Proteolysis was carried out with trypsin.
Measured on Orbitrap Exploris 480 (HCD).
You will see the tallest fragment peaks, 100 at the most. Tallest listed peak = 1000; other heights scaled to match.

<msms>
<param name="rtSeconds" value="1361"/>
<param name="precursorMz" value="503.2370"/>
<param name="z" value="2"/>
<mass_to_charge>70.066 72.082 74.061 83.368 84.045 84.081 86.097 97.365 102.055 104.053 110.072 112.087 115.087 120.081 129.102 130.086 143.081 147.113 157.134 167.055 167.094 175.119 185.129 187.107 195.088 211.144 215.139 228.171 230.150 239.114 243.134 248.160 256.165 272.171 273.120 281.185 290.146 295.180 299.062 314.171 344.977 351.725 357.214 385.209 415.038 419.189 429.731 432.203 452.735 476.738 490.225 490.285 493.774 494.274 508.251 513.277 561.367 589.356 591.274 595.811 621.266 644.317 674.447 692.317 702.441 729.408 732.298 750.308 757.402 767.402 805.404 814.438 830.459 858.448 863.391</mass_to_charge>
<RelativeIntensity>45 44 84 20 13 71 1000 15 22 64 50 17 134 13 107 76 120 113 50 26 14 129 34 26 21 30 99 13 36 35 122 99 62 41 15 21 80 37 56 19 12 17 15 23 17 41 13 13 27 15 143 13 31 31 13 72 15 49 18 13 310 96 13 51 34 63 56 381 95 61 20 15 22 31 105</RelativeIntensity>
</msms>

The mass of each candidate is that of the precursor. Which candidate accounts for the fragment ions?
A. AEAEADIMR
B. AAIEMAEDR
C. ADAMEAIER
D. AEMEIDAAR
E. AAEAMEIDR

Answer: B, AAIEMAEDR. How many b and y ions match? 1 for A, 11 for B, 1 for C, 1 for D and 5 for E.

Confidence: high
Fragment ions: 175.119 -> y1 +R, 290.146 -> y2 +D, 419.189 -> y3 +E, 490.225 -> y4 +A, 621.266 -> y5 +M, 750.308 -> y6 +E, 863.391 -> y7 +I, 432.203 -> y7 2+, 143.081 -> b2 +AA, 256.165 -> b3 +I, 385.209 -> b4 +E, 273.120 -> y2-NH3, 732.298 -> y6-H2O, 115.087 -> a2, 228.171 -> a3, 357.214 -> a4, 157.134 -> internal AI-CO, 185.129 -> internal AI, 215.139 -> internal IE-CO, 243.134 -> internal IE, 314.171 -> internal AIE, 84.045 -> immonium E-H2O, 86.097 -> immonium L/I, 102.055 -> immonium E, 104.053 -> immonium M, 112.087 -> immonium R-NH3
Likely also present: RLNEMLTK/2 at m/z 502.78, with 147.113 -> y1, 248.160 -> y2, 513.277 -> b4, 644.317 -> b5, 757.402 -> b6, 858.448 -> b7